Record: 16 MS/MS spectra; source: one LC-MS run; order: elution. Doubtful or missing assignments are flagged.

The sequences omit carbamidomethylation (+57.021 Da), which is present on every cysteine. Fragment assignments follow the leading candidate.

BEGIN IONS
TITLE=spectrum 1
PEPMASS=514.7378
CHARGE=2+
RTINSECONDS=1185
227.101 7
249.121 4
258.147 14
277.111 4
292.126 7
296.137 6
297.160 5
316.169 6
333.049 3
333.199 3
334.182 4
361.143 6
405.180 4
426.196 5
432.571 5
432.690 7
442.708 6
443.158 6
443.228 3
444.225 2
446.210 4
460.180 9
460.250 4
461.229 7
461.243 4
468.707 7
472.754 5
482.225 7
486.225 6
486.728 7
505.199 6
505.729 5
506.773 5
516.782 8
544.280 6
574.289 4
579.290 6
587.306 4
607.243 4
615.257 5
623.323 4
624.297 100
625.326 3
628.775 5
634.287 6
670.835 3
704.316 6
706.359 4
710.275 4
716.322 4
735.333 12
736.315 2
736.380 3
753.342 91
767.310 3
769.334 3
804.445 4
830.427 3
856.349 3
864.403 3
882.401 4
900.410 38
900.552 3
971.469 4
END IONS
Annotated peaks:
y4: 461.23
y5: 624.30
y6: 753.34
y7: 900.41
y8++: 486.23
b4: 405.18
y2-NH3: 258.15
y4-H2O: 443.23
y6-H2O: 735.33
y6-NH3: 736.32
y7-H2O: 882.40
precursor-H2O++: 505.73
y8++ 13C: 486.73
Best hit: GAFEYQ[+0.9840]GQK
Match confidence: 75%
Alternatives: GAFEYQGQ[+0.9840]K [20%]
Too few site-determining ions to place the modification firmly.
Protein: L-glutamate gamma-semialdehyde dehydrogenase (SAMN05444388_101152, A0A1M5FX64)
Position in protein: 318-326
Taxon: Flavobacterium johnsoniae

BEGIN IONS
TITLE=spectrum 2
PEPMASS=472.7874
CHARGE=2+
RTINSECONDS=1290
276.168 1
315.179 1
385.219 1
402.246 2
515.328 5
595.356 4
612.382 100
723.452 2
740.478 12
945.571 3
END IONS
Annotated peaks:
y3: 402.25
y4: 515.33
y5: 612.38
y6: 740.48
y3-NH3: 385.22
y5-NH3: 595.36
y6-NH3: 723.45
b3-H2O: 315.18
int FK: 276.17
Best hit: GFKPIVQR
Match confidence: 99%
Theoretical neutral mass: 943.5603 Da
Error: -0.1 ppm
Intensity explained: 98%
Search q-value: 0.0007
Protein: TonB-dependent receptor, plug (Fjoh_0928, A5FLE9)
Position in protein: 72-79
Taxon: Flavobacterium johnsoniae
Termini: one end was not made by the enzyme

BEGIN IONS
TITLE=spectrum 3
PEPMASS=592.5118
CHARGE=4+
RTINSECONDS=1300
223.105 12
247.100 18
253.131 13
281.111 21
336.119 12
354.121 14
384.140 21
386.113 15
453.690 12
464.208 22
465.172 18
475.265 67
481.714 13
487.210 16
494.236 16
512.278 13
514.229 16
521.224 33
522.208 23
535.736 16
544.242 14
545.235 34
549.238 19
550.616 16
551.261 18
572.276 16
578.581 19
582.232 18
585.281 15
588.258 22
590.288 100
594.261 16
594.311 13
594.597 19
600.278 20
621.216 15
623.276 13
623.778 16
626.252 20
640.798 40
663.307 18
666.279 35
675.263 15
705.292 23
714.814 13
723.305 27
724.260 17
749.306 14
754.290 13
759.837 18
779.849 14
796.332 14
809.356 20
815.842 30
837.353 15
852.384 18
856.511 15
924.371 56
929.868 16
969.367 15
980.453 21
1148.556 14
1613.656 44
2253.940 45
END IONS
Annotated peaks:
y5: 475.27
y6: 590.29
y8: 852.38
y9: 980.45
y12++: 640.80
y21: 2253.94
b4: 494.24
b5: 551.26
b6: 666.28
b7: 723.31
b8: 837.35
b9: 924.37
b15++: 815.84
y6-H2O: 572.28
y9-H2O++: 481.71
b7-H2O: 705.29
b9-H2O++: 453.69
b15-NH3: 1613.66
a8: 809.36
precursor-NH3++++: 588.26
Best hit: LDQHGN[+0.9840]GNSYGKDQDFDGGSVR
Match confidence: 95%
Theoretical neutral mass: 2366.0159 Da
Error: +0.9 ppm
Intensity explained: 46%
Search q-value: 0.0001
Protein: Iron complex outermembrane recepter protein (SAMN05444388_105210, A0A1M5P2F0)
Position in protein: 315-336
Taxon: Flavobacterium johnsoniae

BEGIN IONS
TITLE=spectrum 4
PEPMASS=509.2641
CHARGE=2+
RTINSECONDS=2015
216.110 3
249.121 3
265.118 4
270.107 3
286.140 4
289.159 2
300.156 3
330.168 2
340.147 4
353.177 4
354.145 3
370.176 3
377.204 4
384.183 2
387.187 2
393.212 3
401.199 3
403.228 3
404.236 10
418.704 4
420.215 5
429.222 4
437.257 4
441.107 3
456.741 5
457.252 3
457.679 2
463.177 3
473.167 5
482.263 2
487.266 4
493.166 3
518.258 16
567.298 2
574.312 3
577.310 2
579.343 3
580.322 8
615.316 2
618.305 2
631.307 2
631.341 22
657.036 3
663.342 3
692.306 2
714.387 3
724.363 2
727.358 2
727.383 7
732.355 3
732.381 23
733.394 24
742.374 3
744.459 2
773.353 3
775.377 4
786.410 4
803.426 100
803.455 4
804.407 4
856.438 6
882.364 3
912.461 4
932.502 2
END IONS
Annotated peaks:
y3: 403.23
y4: 518.26
y5: 631.34
y6: 732.38
y7: 803.43
b3: 286.14
b4: 387.19
y6-H2O: 714.39
y7-H2O++: 393.21
b5-H2O: 482.26
int TID: 330.17
Best hit: DVATIDVER
Match confidence: 99%
Theoretical neutral mass: 1016.5138 Da
Error: -0.2 ppm
Intensity explained: 47%
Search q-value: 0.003
Termini: one end was not made by the enzyme

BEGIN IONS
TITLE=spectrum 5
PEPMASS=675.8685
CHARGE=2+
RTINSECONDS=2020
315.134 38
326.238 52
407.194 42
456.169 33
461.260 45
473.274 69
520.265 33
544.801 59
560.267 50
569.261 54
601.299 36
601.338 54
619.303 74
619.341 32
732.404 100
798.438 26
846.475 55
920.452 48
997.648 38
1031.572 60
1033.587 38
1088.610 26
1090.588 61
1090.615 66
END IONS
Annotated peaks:
y5: 619.30
y9: 1031.57
y10: 1088.61
y10++: 544.80
b4: 407.19
b6: 619.34
b8: 846.48
y5-H2O: 601.30
b6-H2O: 601.34
Best hit: YVGSVILNDN[+0.9840]KK
Match confidence: 55%
Alternatives: YVGSVILN[+0.9840]DNKK [30%]; something else [15%]
Too few site-determining ions to place the modification firmly.
Protein: Outer membrane receptor for ferrienterochelin and colicins (SAMN05444388_103236, A0A1M5KW87)
Position in protein: 85-96
Taxon: Flavobacterium johnsoniae

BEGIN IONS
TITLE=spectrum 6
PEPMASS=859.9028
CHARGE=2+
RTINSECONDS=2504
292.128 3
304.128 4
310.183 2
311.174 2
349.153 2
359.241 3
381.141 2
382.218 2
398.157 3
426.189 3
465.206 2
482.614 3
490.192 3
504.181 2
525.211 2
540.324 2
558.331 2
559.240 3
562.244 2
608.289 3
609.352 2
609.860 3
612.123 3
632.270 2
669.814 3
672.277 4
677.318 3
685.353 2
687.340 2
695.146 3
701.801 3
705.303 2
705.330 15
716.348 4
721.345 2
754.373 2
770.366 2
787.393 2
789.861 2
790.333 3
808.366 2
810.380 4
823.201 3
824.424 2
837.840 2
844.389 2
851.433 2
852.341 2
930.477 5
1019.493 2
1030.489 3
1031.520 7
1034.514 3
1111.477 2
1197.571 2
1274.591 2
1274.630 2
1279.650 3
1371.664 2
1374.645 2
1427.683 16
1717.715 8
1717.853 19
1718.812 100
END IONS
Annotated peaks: none
Best hit: not identified

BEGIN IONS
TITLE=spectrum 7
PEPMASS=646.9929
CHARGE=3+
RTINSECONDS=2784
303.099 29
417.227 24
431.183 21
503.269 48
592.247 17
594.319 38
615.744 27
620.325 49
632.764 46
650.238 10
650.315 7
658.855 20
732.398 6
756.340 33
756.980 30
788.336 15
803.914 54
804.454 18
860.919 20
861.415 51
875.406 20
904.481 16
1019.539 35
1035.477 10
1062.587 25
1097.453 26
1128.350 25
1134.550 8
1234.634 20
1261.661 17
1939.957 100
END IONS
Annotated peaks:
y9: 1035.48
b6: 732.40
b7++: 417.23
b8: 904.48
b10: 1134.55
b14++: 803.91
b15++: 861.42
Best hit: RVEFSITAN[+0.9840]DKMVNDAK
Match confidence: 40%
Alternatives: RVEFSITANDKMVN[+0.9840]DAK [30%]; something else [30%]
Too few site-determining ions to place the modification firmly.

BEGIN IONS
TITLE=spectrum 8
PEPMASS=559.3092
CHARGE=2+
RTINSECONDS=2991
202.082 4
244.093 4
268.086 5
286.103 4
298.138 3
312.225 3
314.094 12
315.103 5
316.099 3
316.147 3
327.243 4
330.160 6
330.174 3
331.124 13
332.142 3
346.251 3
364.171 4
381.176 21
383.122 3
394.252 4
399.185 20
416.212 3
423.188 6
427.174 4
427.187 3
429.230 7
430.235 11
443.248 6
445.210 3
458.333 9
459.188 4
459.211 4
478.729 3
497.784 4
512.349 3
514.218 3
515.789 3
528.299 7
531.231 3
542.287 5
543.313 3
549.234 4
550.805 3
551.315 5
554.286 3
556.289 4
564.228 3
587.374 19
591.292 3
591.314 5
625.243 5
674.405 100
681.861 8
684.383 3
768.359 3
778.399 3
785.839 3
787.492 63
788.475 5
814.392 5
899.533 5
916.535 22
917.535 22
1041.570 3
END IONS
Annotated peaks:
y4: 458.33
y5: 587.37
y6: 674.41
y7: 787.49
y7++: 394.25
y8: 916.54
y9++: 515.79
b2: 202.08
b3: 331.12
b3-NH3: 314.09
b4-NH3: 427.19
b5-NH3: 514.22
int NE: 244.09
int IVV: 312.23
int LSEI: 443.25
y8 13C: 917.54
Best hit: SNELSEIVVK
Match confidence: 99%
Theoretical neutral mass: 1116.6027 Da
Error: +1.1 ppm
Intensity explained: 56%
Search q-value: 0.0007
Termini: one end was not made by the enzyme

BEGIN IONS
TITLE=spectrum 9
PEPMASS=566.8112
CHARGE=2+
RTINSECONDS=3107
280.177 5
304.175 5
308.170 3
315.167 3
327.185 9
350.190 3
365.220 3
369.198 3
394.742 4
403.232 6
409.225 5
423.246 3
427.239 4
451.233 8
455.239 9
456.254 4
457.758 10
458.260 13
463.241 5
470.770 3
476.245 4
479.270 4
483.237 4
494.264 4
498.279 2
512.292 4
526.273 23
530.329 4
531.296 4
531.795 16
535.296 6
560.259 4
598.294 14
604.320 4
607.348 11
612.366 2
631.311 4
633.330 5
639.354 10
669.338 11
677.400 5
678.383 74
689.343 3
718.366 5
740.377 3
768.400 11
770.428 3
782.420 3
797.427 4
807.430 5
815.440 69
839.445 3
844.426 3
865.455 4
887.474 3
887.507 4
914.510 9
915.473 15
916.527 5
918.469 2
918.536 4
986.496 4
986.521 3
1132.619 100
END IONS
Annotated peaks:
y3: 365.22
y4: 494.26
y5: 607.35
y5++: 304.18
y6: 678.38
y7: 815.44
y8: 914.51
y8++: 457.76
y9++: 531.30
b4: 455.24
b5: 526.27
b6: 639.35
b7: 768.40
b8: 915.47
b9: 986.52
y4-H2O: 476.25
y7-H2O: 797.43
a5: 498.28
a8: 887.47
precursor: 1132.62
int VHA: 308.17
int HALE: 451.23
Best hit: AFVHALEFAK
Match confidence: 99%
Theoretical neutral mass: 1131.6077 Da
Error: +0.1 ppm
Intensity explained: 65%
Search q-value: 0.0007
Protein: Nucleotide-binding universal stress protein, UspA family (SAMN05444388_12132, A0A1M5VZE2)
Position in protein: 17-26
Taxon: Flavobacterium johnsoniae
Termini: one end was not made by the enzyme

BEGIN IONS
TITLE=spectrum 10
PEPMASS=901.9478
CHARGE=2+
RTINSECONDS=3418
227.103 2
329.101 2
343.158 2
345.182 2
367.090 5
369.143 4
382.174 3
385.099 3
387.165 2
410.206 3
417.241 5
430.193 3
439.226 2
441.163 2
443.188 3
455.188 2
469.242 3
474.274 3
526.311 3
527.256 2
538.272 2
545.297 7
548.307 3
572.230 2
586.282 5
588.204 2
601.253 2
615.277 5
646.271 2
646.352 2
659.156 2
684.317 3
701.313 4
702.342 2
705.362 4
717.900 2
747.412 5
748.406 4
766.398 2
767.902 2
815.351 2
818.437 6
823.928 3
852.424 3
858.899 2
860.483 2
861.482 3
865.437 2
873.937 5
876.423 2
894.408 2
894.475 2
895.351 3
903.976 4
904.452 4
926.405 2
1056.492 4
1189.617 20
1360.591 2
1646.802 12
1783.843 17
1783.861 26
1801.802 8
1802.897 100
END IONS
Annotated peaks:
y3: 417.24
y4: 474.27
y5: 545.30
y6: 646.35
y7: 747.41
y8: 860.48
y11: 1189.62
y14++: 766.40
y15: 1646.80
b7: 701.31
b8: 815.35
b10: 1056.49
b4-NH3: 369.14
precursor: 1802.90
int NDIS: 430.19
Best hit: GVN[+0.9840]NDISNQLTTAGELR
Match confidence: 55%
Alternatives: GVNN[+0.9840]DISNQLTTAGELR [45%]
Too few site-determining ions to place the modification firmly.
Protein: Long-chain fatty acid transport protein (SAMN05444388_102519, A0A1M5JH20)
Position in protein: 396-412
Taxon: Flavobacterium johnsoniae

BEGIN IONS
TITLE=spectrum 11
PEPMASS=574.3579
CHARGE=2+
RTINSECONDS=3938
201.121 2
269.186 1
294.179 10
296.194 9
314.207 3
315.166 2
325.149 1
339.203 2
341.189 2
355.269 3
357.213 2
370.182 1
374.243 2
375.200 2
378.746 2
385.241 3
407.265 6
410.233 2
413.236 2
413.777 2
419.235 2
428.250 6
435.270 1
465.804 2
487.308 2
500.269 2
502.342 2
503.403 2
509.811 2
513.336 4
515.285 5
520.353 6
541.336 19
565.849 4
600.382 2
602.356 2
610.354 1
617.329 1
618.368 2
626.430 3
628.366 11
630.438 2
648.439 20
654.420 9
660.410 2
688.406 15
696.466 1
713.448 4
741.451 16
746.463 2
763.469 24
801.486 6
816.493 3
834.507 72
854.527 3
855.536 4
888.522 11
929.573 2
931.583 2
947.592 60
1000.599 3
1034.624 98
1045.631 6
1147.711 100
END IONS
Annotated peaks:
y2: 294.18
y3: 407.27
y4: 520.35
y5: 648.44
y6: 763.47
y7: 834.51
y8: 947.59
y9: 1034.62
b2: 201.12
b3: 314.21
b4: 385.24
b5: 500.27
b6: 628.37
b7: 741.45
b8: 854.53
y7-H2O: 816.49
y8-H2O: 929.57
b3-H2O: 296.19
b6-H2O: 610.35
precursor-NH3++: 565.85
precursor: 1147.71
int ADK: 315.17
int KLL: 355.27
int DKL: 357.21
int LLF: 374.24
int IADK: 428.25
Best hit: ISIADKLLFK
Match confidence: 99%
Theoretical neutral mass: 1146.7012 Da
Error: +0.0 ppm
Intensity explained: 78%
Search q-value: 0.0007
Termini: one end was not made by the enzyme

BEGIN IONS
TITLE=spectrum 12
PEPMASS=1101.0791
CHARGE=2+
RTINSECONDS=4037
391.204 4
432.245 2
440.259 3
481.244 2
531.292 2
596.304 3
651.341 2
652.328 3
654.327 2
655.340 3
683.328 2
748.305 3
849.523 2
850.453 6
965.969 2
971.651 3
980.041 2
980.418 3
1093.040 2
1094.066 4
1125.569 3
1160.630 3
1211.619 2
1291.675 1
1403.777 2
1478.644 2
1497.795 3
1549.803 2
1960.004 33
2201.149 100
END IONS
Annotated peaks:
y4: 432.25
y6: 652.33
y8: 850.45
y12: 1291.68
y18: 1960.00
b6: 683.33
b14: 1549.80
y11-NH3: 1160.63
Best hit: LQPESQNLNEVVVVGYGVQ[+0.9840]K
Match confidence: 80%
Alternatives: something else [20%]

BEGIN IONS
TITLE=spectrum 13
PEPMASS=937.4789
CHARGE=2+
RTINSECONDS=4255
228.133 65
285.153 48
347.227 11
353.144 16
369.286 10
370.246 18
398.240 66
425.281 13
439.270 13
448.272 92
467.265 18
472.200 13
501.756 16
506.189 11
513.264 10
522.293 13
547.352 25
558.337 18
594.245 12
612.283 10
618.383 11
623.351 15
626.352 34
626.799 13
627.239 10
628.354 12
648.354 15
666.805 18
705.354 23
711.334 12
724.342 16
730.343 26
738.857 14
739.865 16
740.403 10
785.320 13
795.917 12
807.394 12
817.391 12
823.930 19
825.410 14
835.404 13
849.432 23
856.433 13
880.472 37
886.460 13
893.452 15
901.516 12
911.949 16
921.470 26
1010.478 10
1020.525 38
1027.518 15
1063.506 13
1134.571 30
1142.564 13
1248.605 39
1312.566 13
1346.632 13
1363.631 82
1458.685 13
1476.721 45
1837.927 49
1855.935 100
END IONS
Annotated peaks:
y3: 347.23
y4: 448.27
y5: 547.35
y6: 618.38
y10: 1020.53
y11: 1134.57
y12: 1248.61
y13: 1363.63
y14: 1476.72
y14++: 738.86
y16++: 823.93
y17++: 880.47
b2: 228.13
b3: 285.15
b4: 398.24
b6: 626.35
b7: 740.40
y10-H2O++: 501.76
y13-NH3: 1346.63
y14-H2O: 1458.69
y14-NH3++: 730.34
a4: 370.25
Best hit: NLGILDNNTADDAVTTVK
Match confidence: 99%
Theoretical neutral mass: 1872.9429 Da
Error: +0.2 ppm
Intensity explained: 51%
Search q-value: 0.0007
Protein: Outer membrane receptor proteins, mostly Fe transport (SAMN05444388_101690, A0A1M5H4G5)
Position in protein: 598-615
Taxon: Flavobacterium johnsoniae
Termini: one end was not made by the enzyme

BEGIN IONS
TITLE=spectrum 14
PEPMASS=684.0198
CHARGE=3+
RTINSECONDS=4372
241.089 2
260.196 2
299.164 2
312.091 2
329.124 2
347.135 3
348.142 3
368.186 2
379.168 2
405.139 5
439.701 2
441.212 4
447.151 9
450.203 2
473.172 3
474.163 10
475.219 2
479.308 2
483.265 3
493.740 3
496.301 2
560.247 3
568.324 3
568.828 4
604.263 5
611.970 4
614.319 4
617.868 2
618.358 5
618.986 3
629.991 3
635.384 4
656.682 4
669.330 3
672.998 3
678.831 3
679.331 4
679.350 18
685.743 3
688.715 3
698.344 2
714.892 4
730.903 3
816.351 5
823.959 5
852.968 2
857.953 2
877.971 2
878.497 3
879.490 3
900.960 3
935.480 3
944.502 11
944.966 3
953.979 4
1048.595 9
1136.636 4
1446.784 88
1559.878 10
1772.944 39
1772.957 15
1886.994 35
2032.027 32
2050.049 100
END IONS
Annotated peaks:
y2: 260.20
y5: 635.38
y7: 878.50
y8++: 496.30
y9: 1048.60
y10++: 568.32
y11++: 617.87
y13: 1446.78
y14: 1559.88
y15++: 823.96
y17: 1772.94
y18: 1886.99
b3: 347.14
b6: 604.26
b8: 816.35
y5-NH3: 618.36
y13-H2O++: 714.89
y17-H2O++: 877.97
y18-NH3++: 935.48
b3-H2O: 329.12
b5-H2O: 473.17
b5-NH3: 474.16
precursor: 2050.05
Best hit: YNS[-18.0106]GSIPDVSGLDKVEFLK
Match confidence: 85%
Alternatives: something else [15%]
Theoretical neutral mass: 2049.0419 Da
Error: -2.1 ppm
Intensity explained: 64%
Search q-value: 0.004
Protein: Iron complex outermembrane recepter protein (SAMN05444388_10520, A0A1M5NI94)
Position in protein: 130-148
Taxon: Flavobacterium johnsoniae

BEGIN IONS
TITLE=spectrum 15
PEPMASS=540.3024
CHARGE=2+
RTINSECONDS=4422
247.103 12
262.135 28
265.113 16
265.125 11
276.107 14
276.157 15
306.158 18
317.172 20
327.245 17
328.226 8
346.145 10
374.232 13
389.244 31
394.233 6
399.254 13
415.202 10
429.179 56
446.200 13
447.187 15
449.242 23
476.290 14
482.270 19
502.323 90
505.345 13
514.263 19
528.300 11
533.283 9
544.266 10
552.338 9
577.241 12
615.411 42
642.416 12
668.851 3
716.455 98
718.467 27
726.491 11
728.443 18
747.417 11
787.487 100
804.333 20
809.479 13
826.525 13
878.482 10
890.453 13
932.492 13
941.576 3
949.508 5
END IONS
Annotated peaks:
y2: 276.16
y3: 389.24
y4: 502.32
y5: 615.41
y6: 716.46
y7: 787.49
b3-H2O: 346.15
b4-H2O: 447.19
int TIL: 328.23
int YATI: 449.24
Best hit: EYATILLEK
Match confidence: 99%
Theoretical neutral mass: 1078.5910 Da
Error: -0.7 ppm
Intensity explained: 45%
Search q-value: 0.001
Termini: one end was not made by the enzyme

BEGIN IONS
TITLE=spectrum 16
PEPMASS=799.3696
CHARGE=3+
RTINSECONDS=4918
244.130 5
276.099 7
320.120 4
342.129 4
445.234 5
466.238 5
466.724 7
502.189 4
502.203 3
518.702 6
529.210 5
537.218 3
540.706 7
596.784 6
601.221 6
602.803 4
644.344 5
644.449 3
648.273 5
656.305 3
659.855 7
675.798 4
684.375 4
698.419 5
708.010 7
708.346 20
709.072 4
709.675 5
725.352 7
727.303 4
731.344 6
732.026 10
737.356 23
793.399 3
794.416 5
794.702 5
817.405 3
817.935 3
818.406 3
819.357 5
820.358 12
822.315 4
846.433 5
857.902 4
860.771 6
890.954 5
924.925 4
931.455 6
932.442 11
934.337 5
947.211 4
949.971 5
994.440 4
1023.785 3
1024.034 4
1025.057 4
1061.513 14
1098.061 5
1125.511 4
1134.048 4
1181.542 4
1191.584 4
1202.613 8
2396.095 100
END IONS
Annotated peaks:
y7: 819.36
y8: 932.44
y8++: 466.72
y20+++: 731.34
b19++: 994.44
y2-H2O: 244.13
Best hit: M[+15.9949]GS[-18.0106]PEDFGNFITAVIHEGSFDK
Match confidence: 15%
Alternatives: M[+15.9949]GSPED[-18.0106]FGNFITAVIHEGSFDK [10%]; M[+15.9949]GSPE[-18.0106]DFGNFITAVIHEGSFDK [10%]; something else [65%]
Too few site-determining ions to place the modification firmly.

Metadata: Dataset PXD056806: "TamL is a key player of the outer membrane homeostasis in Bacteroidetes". Sample origin: Flavobacterium johnsoniae. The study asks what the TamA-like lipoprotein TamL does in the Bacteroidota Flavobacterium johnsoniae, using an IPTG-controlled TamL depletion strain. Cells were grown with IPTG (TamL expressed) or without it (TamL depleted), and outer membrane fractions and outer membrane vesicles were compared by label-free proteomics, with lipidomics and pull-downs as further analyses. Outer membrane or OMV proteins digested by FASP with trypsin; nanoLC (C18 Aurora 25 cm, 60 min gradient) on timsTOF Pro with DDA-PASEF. Sample conditions: medium: CYE medium. Proteins were subjected to digestion with trypsin. MS instrument: timsTOF Pro.